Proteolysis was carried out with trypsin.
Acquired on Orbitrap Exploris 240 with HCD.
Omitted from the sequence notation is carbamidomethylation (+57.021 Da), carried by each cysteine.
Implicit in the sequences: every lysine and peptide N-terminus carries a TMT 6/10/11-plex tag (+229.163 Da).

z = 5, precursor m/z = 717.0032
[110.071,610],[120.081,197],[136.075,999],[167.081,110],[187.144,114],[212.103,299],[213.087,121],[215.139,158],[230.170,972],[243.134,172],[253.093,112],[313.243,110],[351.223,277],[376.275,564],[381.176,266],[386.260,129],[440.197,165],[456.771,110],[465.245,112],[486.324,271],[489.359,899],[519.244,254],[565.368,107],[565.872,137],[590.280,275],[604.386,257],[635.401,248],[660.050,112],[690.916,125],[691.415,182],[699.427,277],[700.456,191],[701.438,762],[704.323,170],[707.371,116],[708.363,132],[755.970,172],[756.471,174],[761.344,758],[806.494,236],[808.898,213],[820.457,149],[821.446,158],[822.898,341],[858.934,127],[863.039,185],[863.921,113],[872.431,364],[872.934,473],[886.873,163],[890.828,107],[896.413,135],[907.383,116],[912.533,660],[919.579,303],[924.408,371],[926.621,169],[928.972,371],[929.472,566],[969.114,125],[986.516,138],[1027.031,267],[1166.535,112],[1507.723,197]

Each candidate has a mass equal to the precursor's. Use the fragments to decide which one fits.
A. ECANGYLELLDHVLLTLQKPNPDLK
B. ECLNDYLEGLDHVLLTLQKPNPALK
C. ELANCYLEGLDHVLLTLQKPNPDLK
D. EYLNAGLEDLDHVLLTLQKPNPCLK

Best fit: A
Number of matched b and y ions: 24 for A, 3 for B, 18 for C and 3 for D.

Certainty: high
Annotation: H immonium (110.071), Y immonium (136.075), int(LT-CO) (187.144), int(PN) (212.103), int(PD) (213.087), int(LT) (215.139), cleaved tag (230.170), int(LE) (243.134), int(DH) (253.093), y4(2+) (351.223), y1 (376.275), y6(2+) (456.771), int(LDHV) (465.245), int(QK) (486.324), y2 (489.359), b2 (519.244), b3 (590.280), y3 (604.386), y7(2+) (635.401), y8-NH3(2+) (690.916), y8-NH3(2+) isotope (691.415), y8(2+) (699.427), int(TLQK) (700.456), y4 (701.438), b4 (704.323), y9(2+) (755.970), y9(2+) isotope (756.471), b5 (761.344), y10(2+) (806.494), b12(2+) (822.898), y11(2+) (863.039), b13-NH3(2+) (863.921), b13(2+) (872.431), b13(2+) isotope (872.934), a6 (896.413), b6-NH3 (907.383), y6 (912.533), y12(2+) (919.579), b6 (924.408), b14(2+) (928.972), b14(2+) isotope (929.472), y13(2+) (969.114), b16-H2O(2+) (1027.031), b8 (1166.535), b11 (1507.723)